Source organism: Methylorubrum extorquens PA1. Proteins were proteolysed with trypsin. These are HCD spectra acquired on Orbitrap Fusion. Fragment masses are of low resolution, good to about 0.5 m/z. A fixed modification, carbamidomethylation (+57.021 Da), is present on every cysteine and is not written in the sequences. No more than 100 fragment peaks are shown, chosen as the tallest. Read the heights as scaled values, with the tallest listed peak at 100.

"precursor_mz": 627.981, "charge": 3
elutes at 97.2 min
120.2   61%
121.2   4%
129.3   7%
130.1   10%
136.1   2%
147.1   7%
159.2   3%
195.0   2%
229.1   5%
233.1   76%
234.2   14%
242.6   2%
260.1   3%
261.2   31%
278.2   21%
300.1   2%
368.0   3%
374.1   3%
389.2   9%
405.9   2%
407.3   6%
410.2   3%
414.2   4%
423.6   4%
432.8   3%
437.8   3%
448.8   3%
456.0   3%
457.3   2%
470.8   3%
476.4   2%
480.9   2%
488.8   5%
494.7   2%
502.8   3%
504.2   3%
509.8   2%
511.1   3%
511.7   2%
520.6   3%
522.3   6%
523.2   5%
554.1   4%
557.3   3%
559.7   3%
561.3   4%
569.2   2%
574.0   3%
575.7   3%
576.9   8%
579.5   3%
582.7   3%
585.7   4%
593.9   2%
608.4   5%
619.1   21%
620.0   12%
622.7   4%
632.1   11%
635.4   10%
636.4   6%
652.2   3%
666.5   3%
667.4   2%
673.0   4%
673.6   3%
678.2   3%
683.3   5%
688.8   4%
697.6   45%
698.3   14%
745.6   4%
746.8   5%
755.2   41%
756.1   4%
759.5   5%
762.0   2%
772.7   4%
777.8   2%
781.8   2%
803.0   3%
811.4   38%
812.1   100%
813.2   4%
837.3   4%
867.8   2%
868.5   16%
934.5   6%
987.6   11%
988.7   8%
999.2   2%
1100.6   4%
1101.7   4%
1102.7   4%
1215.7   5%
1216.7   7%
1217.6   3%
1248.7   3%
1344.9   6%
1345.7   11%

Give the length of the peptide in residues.
Length: 15 residues.

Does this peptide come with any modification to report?
No modification to report.

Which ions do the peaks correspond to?
147.1 = y1, 278.2 = y2, 407.3 = y3, 522.3 = y4, 635.4 = y5, 934.5 = y7, 632.1 = y10++, 697.6 = y11++, 755.2 = y12++, 811.4 = y13++, 261.2 = b2, 868.5 = b14++, 130.1 = y1-NH3, 389.2 = y3-H2O, 233.1 = a2, 120.2 = immonium F, 159.2 = immonium W

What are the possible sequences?
FLLDMGRDWIIDEMK
How sure: 99%